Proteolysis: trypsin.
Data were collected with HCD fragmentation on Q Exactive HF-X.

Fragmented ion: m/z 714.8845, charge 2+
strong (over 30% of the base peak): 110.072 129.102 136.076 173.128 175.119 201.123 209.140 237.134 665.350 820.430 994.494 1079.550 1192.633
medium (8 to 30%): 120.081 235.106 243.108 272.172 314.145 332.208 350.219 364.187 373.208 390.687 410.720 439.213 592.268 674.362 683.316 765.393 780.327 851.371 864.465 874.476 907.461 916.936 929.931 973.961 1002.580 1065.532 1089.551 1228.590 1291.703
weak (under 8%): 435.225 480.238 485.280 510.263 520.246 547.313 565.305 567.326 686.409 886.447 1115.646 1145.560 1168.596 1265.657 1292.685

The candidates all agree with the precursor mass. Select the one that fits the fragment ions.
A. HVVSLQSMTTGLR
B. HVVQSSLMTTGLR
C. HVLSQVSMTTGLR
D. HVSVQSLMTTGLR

Which one? C, HVLSQVSMTTGLR.

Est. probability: 0.99
Ions assigned:
- 110.072: imm(H)
- 175.119: y1
- 209.140: a2
- 237.134: b2
- 332.208: b3-H2O
- 350.219: b3
- 373.208: int(TTGL)
- 565.305: b5
- 765.393: y7
- 864.465: y8
- 1079.550: y10
- 1192.633: y11
- 1291.703: y12